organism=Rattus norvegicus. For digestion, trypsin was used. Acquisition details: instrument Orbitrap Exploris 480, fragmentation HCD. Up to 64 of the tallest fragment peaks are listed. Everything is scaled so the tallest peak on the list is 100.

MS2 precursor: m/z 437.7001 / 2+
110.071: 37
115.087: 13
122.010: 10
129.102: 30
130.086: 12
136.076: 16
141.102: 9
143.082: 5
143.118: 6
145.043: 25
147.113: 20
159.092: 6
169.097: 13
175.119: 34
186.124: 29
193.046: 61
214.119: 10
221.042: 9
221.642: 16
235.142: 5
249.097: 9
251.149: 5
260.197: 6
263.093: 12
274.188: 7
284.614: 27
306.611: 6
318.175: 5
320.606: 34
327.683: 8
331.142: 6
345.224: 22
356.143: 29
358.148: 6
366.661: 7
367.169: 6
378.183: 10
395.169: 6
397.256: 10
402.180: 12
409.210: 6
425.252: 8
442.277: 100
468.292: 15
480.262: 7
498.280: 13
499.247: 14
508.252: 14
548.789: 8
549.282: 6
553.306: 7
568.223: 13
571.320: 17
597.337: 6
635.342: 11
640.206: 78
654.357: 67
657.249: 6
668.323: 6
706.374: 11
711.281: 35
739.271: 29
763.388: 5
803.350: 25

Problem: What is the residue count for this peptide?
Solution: Peptide length = 8 residues.

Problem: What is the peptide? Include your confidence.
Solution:
* AC[Methylthio]GEAHLK (99%)

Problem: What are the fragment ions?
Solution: y1 = 147.113, y2 = 260.197, y3 = 397.256, y4 = 468.292, y5 = 597.337, y6 = 654.357, y6++ = 327.683, y7 = 803.350, y7++ = 402.180, b2 = 221.042, y1-H2O = 129.102, y1-NH3 = 130.086, a2 = 193.046, internal-GEAH = 395.169, immonium H = 110.071

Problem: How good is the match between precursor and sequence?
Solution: The mass error is +2.2 ppm, as the calculated m/z is 437.6991.

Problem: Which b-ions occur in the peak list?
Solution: b2.